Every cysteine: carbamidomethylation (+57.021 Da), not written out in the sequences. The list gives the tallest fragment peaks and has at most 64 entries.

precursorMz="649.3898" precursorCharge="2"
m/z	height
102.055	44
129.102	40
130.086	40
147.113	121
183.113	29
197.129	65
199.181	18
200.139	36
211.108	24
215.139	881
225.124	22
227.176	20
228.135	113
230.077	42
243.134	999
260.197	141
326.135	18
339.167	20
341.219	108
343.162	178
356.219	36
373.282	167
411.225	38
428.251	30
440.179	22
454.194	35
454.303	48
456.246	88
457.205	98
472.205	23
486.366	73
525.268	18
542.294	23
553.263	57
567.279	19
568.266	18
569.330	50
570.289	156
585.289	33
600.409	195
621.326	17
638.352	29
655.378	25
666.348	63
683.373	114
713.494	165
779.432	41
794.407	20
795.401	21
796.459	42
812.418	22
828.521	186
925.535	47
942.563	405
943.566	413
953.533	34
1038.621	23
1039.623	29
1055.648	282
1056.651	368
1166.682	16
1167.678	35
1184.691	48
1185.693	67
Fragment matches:
y1 147.113
y2 260.197
y3 373.282
y4 486.366
y5 600.409
y6 713.494
y7 828.521
y8 942.563
y9 1055.648
y10 1184.691
b2 243.134
b3 356.219
b5 585.289
b7 812.418
y1-H2O 129.102
y1-NH3 130.086
y8-NH3 925.535
y9-NH3 1038.621
y10-H2O 1166.682
b2-H2O 225.124
b5-H2O 567.279
b5-NH3 568.266
b7-H2O 794.407
a2 215.139
internal IL-CO 199.181
internal IN-CO 200.139
internal IL 227.176
internal IN 228.135
internal ND 230.077
internal INI 341.219
internal IND 343.162
internal INIL 454.303
internal INDI 456.246
internal NDIN 457.205
internal EIND 472.205
imm. E 102.055
y8 13C 943.566
y9-NH3 13C 1039.623
y9 13C 1056.651
y10 13C 1185.693
Leading candidate: LEINDINILLK
Chance of being right: 99%
Modified residues: none
Molecular formula: C59H104N14O18
Monoisotopic mass: 1296.7653 Da
Precursor error: -0.2 ppm
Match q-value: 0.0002
Stretches of unproven order: none

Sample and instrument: The sample was prepared from Prevotella intermedia ATCC 25611 = DSM 20706. Experimental condition: strain: ATCC 25611. Protease used: trypsin. The peptide ions were fragmented by HCD; the mass spectrometer was Orbitrap Fusion Lumos.